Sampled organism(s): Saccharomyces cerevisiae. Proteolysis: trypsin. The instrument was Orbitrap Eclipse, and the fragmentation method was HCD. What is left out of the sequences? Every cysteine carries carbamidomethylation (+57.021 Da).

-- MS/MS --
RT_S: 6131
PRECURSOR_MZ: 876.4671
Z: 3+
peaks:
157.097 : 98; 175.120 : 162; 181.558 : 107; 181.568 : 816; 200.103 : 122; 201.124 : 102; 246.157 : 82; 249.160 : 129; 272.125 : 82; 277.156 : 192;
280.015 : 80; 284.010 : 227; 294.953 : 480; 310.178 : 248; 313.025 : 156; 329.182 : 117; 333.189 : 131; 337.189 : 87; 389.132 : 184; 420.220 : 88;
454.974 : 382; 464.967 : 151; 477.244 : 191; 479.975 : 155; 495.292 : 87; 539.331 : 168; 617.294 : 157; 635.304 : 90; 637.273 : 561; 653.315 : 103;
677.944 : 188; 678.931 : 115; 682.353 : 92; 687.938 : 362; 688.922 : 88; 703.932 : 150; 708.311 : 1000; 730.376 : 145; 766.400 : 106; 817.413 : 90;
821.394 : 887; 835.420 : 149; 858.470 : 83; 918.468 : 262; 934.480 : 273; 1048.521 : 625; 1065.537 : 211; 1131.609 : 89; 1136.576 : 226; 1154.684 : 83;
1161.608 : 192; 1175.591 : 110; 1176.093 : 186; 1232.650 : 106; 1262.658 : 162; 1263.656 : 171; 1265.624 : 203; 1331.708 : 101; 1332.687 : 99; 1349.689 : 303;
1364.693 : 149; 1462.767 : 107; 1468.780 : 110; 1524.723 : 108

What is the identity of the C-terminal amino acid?
Arginine, R.

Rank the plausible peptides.
TTSYSLLSIAQLSTLNLLACGSSAR, almost certain, 99%

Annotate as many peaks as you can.
175.120 y1
200.103 int AQ
201.124 int SL
246.157 y2
272.125 b3-H2O
329.182 int QLS
333.189 y3
420.220 y4
477.244 y5
635.304 b6-H2O
637.273 y6
653.315 b6
708.311 y7
766.400 b7
821.394 y8
835.420 b8-H2O
934.480 y9
1048.521 y10
1161.608 y11
1262.658 y12
1263.656 y12 isotope
1349.689 y13
1462.767 y14